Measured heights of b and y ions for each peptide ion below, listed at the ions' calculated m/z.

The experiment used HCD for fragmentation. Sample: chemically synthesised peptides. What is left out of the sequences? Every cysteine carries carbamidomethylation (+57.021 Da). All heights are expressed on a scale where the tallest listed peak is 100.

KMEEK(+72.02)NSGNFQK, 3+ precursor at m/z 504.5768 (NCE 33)
(147.113,71) [y1] | (260.143,20) [b2] | (275.171,29) [y2] |
(359.676,9) [b5++] | (389.185,32) [b3] | (422.240,47) [y3] |
(460.213,14) [b7++] | (518.228,49) [b4] | (536.283,16) [y4] |
(593.304,100) [y5] | (680.336,89) [y6] | (718.344,48) [b5] |
(794.379,50) [y7] | (832.387,25) [b6]

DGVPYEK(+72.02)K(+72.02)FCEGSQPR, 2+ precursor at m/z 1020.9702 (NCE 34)
(173.056,12) [b2] | (175.119,55) [y1] | (272.124,14) [b3] |
(272.172,100) [y2] | (400.230,20) [y3] | (487.262,19) [y4] |
(544.284,72) [y5] | (673.326,44) [y6]

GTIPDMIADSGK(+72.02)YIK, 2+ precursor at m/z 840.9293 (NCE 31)
(147.113,23) [y1] | (159.076,28) [b2] | (260.197,14) [y2] |
(423.260,19) [y3] | (615.281,3) [b6] | (623.376,3) [y4] |
(680.398,13) [y5] | (705.353,32) [y12++] | (767.430,37) [y6] |
(799.402,1) [b8] | (882.457,43) [y7] | (914.429,3) [b9] |
(953.494,100) [y8] | (1066.578,41) [y9] | (1197.618,37) [y10] |
(1312.645,33) [y11] | (1409.698,55) [y12] | (1534.746,2) [b14]